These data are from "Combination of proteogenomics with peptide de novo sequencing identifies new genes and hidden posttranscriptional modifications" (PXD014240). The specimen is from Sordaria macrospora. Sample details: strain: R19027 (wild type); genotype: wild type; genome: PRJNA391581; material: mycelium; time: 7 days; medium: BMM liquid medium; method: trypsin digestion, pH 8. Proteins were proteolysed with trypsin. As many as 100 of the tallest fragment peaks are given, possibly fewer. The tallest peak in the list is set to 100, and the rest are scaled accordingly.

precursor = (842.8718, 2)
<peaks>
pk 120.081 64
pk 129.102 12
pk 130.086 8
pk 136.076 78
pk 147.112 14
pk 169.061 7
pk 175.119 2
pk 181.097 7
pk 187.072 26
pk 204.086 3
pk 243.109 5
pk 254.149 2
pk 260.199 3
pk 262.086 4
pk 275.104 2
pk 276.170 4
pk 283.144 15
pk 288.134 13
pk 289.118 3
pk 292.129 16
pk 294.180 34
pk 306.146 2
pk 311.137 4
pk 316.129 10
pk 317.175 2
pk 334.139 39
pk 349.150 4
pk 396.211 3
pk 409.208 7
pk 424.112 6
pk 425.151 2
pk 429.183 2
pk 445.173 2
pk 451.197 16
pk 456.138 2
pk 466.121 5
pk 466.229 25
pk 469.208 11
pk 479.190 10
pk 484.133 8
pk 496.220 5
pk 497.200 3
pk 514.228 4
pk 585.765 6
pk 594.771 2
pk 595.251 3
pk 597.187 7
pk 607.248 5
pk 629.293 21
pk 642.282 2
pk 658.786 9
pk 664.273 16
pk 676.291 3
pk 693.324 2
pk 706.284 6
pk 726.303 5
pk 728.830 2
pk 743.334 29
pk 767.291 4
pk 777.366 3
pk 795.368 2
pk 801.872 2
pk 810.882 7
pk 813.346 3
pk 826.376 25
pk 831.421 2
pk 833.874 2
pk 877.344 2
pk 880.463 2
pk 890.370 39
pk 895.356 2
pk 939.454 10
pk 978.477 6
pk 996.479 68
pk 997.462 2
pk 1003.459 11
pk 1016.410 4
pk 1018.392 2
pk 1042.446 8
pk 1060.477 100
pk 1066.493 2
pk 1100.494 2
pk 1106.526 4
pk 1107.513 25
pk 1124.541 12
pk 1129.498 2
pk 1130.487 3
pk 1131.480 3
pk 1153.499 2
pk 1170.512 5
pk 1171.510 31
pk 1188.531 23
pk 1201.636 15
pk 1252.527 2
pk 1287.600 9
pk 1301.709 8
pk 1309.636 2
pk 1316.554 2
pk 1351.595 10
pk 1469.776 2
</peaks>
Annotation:
120.081 → imm. F
129.102 → y1-H2O
130.086 → y1-NH3
136.076 → imm. Y
147.112 → y1
169.061 → b2-H2O
187.072 → b2
262.086 → int M[Oxidation]N
276.170 → y2-H2O
283.144 → int FY-CO
292.129 → int YQ
294.180 → y2
306.146 → a3
311.137 → int FY
316.129 → b3-H2O
334.139 → b3
349.150 → int YQG
409.208 → y3
425.151 → int M[Oxidation]NY
466.229 → y4
469.208 → a4
479.190 → b4-H2O
496.220 → int GFYQ
497.200 → b4
585.765 → y10-H2O²⁺
594.771 → y10²⁺
607.248 → b5-H2O
629.293 → y5
664.273 → b6-H2O
726.303 → y6-NH3
743.334 → y6
795.368 → b7
826.376 → y7-CH4SO
890.370 → y7
939.454 → y8-CH4SO
996.479 → y9-CH4SO
1003.459 → y8
1060.477 → y9
1124.541 → y10-CH4SO
1171.510 → y10-NH3
1188.531 → y10
1287.600 → y11-CH4SO
1351.595 → y11
Top hit: EGFYQGIM[Oxidation]NYGDFK
Confidence in the match: confident
Modifications: oxidation on M8
Formula: C77H105N17O24S
Monoisotopic mass: 1683.7239 Da
Error: +3.0 ppm
Protein match: leucine--tRNA ligase (SMACR_08166, A0A8S8ZKG9)
Residues whose order the peaks leave open: E1-G2